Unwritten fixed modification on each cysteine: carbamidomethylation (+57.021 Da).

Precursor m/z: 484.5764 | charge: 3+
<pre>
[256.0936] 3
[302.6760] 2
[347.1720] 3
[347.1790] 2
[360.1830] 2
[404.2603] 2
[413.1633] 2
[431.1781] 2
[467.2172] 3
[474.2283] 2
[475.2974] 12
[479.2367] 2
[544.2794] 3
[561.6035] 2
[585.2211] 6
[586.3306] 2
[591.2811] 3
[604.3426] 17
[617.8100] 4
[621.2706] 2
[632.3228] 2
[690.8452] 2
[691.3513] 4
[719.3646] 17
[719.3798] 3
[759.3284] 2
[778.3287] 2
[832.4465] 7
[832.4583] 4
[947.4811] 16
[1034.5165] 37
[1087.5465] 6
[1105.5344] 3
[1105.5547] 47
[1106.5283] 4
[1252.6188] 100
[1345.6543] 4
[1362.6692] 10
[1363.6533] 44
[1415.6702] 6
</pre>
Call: AQFASDLDEATRK - almost certain
PTMs: none | Formula: C61H98N18O23 | Theoretical neutral mass: 1450.7052 Da | Intensity explained: 86% | Bonds covered: 10 of 12 | Termini: one end was not made by the enzyme
Ions assigned: 404.26 = y3 | 475.30 = y4 | 604.34 = y5 | 302.68 = y5(2+) | 719.36 = y6 | 360.18 = y6(2+) | 832.45 = y7 | 947.48 = y8 | 1034.52 = y9 | 1105.55 = y10 | 1252.62 = y11 | 690.85 = y12(2+) | 347.17 = b3 | 586.33 = y5-18 | 1087.55 = y10-18 | 544.28 = y10-18(2+) | 617.81 = y11-18(2+) | 1362.67 = y12-18 | 1363.65 = y12-17 | 431.18 = internal SDLD | 691.35 = y12(2+) iso1

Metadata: enzyme=trypsin. Data acquired on timsTOF HT.